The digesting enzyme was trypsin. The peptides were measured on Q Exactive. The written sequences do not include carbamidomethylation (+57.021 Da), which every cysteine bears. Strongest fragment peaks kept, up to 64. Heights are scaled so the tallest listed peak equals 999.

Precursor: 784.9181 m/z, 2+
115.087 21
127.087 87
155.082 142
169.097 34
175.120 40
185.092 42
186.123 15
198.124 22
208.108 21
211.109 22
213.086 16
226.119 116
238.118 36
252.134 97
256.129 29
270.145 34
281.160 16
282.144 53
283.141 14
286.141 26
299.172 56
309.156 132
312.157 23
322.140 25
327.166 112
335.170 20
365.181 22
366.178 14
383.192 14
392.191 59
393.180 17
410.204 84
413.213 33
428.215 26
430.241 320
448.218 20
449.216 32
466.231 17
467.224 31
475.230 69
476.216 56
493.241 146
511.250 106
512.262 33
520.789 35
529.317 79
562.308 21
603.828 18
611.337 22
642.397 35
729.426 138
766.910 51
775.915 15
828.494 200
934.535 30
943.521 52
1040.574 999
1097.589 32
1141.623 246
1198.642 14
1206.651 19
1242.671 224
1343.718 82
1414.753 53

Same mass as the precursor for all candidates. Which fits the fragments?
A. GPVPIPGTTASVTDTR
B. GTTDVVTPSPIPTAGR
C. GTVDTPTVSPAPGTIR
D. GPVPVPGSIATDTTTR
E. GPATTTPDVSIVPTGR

It is E, GPATTTPDVSIVPTGR. Matched ions (b and y): 3 for A, 1 for B, 1 for C, 3 for D and 16 for E.

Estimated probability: 99%
Identified fragments: y1 (175.120), y4 (430.241), y6 (642.397), y7 (729.426), y8 (828.494), y9 (943.521), y10 (1040.574), y10^2 (520.789), y11 (1141.623), y12 (1242.671), y13 (1343.718), y14 (1414.753), b2 (155.082), b3 (226.119), b4 (327.166), b5 (428.215), y4-17 (413.213), y11-18^2 (562.308), b3-18 (208.108), b4-18 (309.156), b5-18 (410.204), b6-18 (511.250), a2 (127.087), a3 (198.124), a4 (299.172), p-18^2 (775.915), int(PA) (169.097), int(PD-28) (185.092), int(PD) (213.086), int(PTG-18) (238.118), int(PAT-18) (252.134), int(PTG) (256.129), int(PAT) (270.145), int(PDV) (312.157), int(PDVSIV) (611.337)